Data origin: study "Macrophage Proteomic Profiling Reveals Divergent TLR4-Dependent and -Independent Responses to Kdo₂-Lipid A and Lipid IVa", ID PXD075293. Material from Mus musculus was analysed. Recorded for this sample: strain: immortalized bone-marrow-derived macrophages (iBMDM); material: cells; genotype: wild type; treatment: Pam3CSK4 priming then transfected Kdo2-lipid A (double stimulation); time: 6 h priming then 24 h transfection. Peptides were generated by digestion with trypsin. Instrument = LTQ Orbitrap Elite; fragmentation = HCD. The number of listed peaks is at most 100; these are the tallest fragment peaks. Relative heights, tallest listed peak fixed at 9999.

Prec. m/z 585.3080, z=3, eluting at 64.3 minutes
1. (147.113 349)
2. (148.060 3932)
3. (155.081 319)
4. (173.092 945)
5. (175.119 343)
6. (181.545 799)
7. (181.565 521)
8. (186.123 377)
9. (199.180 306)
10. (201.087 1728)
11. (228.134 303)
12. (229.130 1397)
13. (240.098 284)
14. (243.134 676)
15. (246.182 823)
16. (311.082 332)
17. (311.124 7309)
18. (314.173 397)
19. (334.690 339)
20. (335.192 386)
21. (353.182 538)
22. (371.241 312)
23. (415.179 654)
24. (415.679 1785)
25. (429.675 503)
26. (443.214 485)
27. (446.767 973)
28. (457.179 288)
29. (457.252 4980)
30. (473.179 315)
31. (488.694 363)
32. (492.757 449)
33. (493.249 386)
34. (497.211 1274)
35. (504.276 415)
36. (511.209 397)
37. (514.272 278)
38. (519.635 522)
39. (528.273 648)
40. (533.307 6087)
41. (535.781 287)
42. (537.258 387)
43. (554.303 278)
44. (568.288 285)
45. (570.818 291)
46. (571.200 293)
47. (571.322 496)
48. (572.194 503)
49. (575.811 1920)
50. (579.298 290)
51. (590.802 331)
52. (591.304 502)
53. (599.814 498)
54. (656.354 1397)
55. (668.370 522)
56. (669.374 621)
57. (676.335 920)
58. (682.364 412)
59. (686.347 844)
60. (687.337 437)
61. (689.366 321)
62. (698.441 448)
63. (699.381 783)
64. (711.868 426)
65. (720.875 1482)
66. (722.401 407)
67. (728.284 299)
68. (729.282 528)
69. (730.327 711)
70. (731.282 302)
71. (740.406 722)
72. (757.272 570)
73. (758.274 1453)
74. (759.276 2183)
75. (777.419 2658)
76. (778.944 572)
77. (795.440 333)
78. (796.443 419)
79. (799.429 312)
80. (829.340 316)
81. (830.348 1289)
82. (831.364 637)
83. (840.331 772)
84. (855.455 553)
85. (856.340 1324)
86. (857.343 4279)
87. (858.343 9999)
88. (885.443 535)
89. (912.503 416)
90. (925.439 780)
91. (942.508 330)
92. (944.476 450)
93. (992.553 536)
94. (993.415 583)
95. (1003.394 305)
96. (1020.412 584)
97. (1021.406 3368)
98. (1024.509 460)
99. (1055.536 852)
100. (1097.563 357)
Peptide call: AELEIQK(+57.02)DALEPGQR
Conf.: 85%
Not ruled out: something unlisted [15%]
PTMs: carbamidomethylation on K7; Calculated monoisotopic mass: 1752.9006 Da; Matched intensity: 24%; From protein: Adenine phosphoribosyltransferase (Aprt, P08030); Species: Mus musculus; Measured neutral mass: 1752.902 Da; Residues the ladder does not order: A1-E2, L10-E11, P12-Q14
Fragment matches: {"a2": 173.092, "y1": 175.119, "b2": 201.087, "y4^2+": 229.130, "b3": 314.173, "b4": 443.214, "y4": 457.252, "b8^2+": 492.757, "b9^2+": 528.273, "y9^2+": 535.781, "y5-H2O": 568.288, "b10-H2O^2+": 575.811, "p-H2O^3+": 579.298, "y10-H2O^2+": 590.802, "y10-NH3^2+": 591.304, "y10^2+": 599.814, "y11^2+": 656.354, "y6": 699.381, "y12-H2O^2+": 711.868, "y12^2+": 720.875, "y13^2+": 777.419, "y8": 885.443, "b9": 1055.536}